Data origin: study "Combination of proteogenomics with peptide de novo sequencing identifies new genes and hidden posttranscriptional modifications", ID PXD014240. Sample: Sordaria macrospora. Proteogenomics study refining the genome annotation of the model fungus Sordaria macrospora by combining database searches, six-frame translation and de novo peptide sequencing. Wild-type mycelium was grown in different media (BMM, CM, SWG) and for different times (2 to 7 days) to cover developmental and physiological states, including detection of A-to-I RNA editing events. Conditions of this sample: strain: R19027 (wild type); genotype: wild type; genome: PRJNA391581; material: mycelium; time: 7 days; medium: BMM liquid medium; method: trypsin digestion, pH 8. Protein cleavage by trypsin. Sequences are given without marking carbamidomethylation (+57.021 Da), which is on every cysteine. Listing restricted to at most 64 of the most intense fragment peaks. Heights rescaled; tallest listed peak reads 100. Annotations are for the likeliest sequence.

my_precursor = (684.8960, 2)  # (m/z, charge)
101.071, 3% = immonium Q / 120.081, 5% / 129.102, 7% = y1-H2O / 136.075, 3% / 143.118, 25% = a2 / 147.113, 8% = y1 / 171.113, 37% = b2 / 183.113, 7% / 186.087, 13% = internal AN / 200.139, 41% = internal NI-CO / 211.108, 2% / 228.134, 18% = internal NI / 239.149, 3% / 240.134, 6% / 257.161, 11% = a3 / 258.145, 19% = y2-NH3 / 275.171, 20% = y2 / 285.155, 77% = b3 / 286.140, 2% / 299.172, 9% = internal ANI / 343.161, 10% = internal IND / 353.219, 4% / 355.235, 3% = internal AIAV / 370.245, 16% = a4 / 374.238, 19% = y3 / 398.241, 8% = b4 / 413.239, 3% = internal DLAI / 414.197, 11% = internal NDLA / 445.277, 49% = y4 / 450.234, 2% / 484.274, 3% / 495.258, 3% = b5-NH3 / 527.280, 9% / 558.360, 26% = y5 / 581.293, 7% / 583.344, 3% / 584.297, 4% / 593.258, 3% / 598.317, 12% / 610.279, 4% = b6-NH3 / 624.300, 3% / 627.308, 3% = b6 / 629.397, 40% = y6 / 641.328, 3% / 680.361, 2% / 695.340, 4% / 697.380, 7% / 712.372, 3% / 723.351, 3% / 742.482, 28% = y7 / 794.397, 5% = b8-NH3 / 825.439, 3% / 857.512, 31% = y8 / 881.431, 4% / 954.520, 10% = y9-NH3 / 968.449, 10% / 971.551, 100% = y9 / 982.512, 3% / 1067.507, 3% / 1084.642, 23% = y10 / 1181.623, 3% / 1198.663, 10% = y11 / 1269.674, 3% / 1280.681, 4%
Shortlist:
1. VANINDLAIAVQK [99%]
Mods: none
Error: +0.1 ppm
Intensity explained: 84%
Bonds covered: 11 of 12
Measured neutral mass: 1367.777 Da
Residues the ladder does not order: V1-A2